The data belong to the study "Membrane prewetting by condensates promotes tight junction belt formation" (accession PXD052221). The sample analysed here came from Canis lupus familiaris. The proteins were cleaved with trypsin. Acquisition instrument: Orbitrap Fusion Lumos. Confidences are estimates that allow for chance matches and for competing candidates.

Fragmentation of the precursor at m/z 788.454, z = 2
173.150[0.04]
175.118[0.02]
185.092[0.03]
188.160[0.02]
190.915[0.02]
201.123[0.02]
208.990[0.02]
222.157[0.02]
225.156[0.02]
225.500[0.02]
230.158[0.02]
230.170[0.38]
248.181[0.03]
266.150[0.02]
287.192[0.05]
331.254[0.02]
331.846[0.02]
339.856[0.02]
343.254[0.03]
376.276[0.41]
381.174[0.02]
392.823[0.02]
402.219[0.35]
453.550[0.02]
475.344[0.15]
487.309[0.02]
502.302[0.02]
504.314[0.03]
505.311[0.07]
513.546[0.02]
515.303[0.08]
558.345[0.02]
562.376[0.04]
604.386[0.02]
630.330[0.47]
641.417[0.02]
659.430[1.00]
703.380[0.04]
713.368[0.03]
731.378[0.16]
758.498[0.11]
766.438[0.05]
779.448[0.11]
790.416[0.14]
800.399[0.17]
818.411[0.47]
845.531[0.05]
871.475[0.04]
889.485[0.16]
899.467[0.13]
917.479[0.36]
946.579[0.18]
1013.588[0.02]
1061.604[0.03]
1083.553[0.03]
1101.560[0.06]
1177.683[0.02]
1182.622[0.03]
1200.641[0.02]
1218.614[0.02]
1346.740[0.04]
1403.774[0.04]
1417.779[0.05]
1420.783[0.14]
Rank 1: (tmt)-GDLDTSVPSVK(tmt)
Estimated confidence: 99%
Modifications: a TMT 6/10/11-plex tag on the N-terminus and a TMT 6/10/11-plex tag on K11
Chemical formula: C63[13C]8H120N14[15N]2O23
Calculated mass: 1574.8921 Da
Backbone bonds with an ion: 10 of 10
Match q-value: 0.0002
From protein: AHNAK nucleoprotein (AHNAK, A0A8C0MJ24)
Protein positions: 5559-5569
Organism: Canis lupus
Residues whose order the peaks leave open: none
Annotation:
173.150[0.04] ?
175.118[0.02] ?
185.092[0.03] int. PS
188.160[0.02] ?
190.915[0.02] ?
201.123[0.02] ?
208.990[0.02] ?
222.157[0.02] ?
225.156[0.02] ?
225.500[0.02] ?
230.158[0.02] ?
230.170[0.38] whole tag
248.181[0.03] ?
266.150[0.02] ?
287.192[0.05] b1
331.254[0.02] ?
331.846[0.02] ?
339.856[0.02] ?
343.254[0.03] ?
376.276[0.41] y1
381.174[0.02] ?
392.823[0.02] ?
402.219[0.35] b2
453.550[0.02] ?
475.344[0.15] y2
487.309[0.02] a3
502.302[0.02] ?
504.314[0.03] ?
505.311[0.07] ?
513.546[0.02] ?
515.303[0.08] b3
558.345[0.02] ?
562.376[0.04] y3
604.386[0.02] ?
630.330[0.47] b4
641.417[0.02] y4-H2O
659.430[1.00] y4
703.380[0.04] a5
713.368[0.03] b5-H2O
731.378[0.16] b5
758.498[0.11] y5
766.438[0.05] ?
779.448[0.11] prec-H2O++
790.416[0.14] a6
800.399[0.17] b6-H2O
818.411[0.47] b6
845.531[0.05] y6
871.475[0.04] ?
889.485[0.16] a7
899.467[0.13] b7-H2O
917.479[0.36] b7
946.579[0.18] y7
1013.588[0.02] ?
1061.604[0.03] y8
1083.553[0.03] b9-H2O
1101.560[0.06] b9
1177.683[0.02] ?
1182.622[0.03] b10-H2O
1200.641[0.02] b10
1218.614[0.02] ?
1346.740[0.04] ?
1403.774[0.04] ?
1417.779[0.05] ?
1420.783[0.14] ?